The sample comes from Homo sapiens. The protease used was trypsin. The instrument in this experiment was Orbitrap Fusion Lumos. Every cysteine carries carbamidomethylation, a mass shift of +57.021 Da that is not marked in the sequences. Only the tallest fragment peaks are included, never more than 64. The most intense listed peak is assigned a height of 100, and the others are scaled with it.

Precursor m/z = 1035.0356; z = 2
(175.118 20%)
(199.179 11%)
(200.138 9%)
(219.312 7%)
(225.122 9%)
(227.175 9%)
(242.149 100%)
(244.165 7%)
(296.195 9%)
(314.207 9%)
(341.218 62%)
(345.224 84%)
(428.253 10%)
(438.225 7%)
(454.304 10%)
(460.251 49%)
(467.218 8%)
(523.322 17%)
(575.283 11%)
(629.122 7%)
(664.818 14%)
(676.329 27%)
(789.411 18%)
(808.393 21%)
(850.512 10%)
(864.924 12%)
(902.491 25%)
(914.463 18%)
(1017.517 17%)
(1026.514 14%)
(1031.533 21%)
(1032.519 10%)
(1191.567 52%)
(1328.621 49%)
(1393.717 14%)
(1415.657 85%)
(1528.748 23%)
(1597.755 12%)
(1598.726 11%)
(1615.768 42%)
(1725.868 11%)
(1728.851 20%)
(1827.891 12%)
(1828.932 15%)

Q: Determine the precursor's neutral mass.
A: Subtract 1.00728 from the m/z and multiply the result by 2: 2068.057 Da.

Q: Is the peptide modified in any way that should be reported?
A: No, none.

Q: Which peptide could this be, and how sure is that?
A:
* LQVLSLSHCELITDDGIR (prob. 0.99)

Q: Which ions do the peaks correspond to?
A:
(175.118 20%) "y1"
(199.179 11%) "internal LI-CO"
(200.138 9%) "none"
(219.312 7%) "none"
(225.122 9%) "b2-NH3"
(227.175 9%) "internal LI"
(242.149 100%) "b2"
(244.165 7%) "none"
(296.195 9%) "internal LSL-H2O"
(314.207 9%) "internal LSL"
(341.218 62%) "b3"
(345.224 84%) "y3"
(428.253 10%) "internal QVLS"
(438.225 7%) "none"
(454.304 10%) "b4"
(460.251 49%) "y4"
(467.218 8%) "none"
(523.322 17%) "b5-H2O"
(575.283 11%) "y5"
(629.122 7%) "none"
(664.818 14%) "y11 2+"
(676.329 27%) "y6"
(789.411 18%) "y7"
(808.393 21%) "y14 2+"
(850.512 10%) "none"
(864.924 12%) "y15 2+"
(902.491 25%) "y8"
(914.463 18%) "y16 2+"
(1017.517 17%) "none"
(1026.514 14%) "parent-NH3 2+"
(1031.533 21%) "y9"
(1032.519 10%) "none"
(1191.567 52%) "y10"
(1328.621 49%) "y11"
(1393.717 14%) "none"
(1415.657 85%) "y12"
(1528.748 23%) "y13"
(1597.755 12%) "y14-H2O"
(1598.726 11%) "y14-NH3"
(1615.768 42%) "y14"
(1725.868 11%) "none"
(1728.851 20%) "y15"
(1827.891 12%) "none"
(1828.932 15%) "none"

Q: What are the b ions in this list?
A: b2, b3 and b4.

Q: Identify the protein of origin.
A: F-box/LRR-repeat protein 20 (FBXL20, Q96IG2), residues 327 to 344.